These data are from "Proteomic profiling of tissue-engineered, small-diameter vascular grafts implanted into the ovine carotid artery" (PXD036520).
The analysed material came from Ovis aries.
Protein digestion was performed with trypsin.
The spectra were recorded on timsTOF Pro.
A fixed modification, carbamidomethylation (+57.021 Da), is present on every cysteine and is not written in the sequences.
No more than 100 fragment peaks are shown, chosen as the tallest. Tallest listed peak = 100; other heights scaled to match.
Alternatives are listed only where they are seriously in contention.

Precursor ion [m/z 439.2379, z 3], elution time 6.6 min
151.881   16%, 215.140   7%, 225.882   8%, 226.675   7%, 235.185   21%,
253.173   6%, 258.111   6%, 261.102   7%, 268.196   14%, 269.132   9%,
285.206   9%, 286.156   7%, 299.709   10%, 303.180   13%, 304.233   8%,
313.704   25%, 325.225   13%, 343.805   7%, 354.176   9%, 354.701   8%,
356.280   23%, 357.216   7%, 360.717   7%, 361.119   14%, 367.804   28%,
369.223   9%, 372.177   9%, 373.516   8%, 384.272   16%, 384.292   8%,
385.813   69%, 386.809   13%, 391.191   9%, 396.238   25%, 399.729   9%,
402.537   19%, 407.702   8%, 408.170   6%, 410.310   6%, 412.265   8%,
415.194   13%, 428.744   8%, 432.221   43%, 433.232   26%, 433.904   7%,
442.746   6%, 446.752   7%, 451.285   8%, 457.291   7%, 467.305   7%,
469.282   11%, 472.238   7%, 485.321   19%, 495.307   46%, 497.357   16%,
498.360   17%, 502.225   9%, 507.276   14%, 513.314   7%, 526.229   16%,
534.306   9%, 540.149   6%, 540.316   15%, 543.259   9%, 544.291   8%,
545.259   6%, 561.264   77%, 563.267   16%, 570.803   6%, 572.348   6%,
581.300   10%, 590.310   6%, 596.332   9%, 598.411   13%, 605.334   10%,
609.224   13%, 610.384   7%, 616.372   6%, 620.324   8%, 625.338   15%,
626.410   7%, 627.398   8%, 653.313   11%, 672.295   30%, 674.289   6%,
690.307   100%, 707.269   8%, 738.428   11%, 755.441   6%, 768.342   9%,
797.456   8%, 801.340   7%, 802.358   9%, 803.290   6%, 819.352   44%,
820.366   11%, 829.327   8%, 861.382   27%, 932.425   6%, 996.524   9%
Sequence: RKVLEEEEQR
P(correct): 0.99
Monoisotopic mass: 1314.6892 Da | Share of listed intensity explained: 36% | Backbone bonds with an ion: 7 of 9 | Observed mass: 1314.692 Da | Stretches of unproven order: R1-K2, Q9-R10
Peak labels:
690.307 y5
561.264 y4
819.352 y6
432.221 y3
672.295 y5-H2O
433.232 precursor-H2O+++
313.704 b5++
356.280 a3
497.357 b4
384.272 b3
303.180 y2
415.194 y3-NH3
369.223 b6-H2O++
543.259 y4-H2O
285.206 b2
372.177 internal LEE
286.156 y2-NH3
801.340 y6-H2O
932.425 y7
442.746 b7++
755.441 b6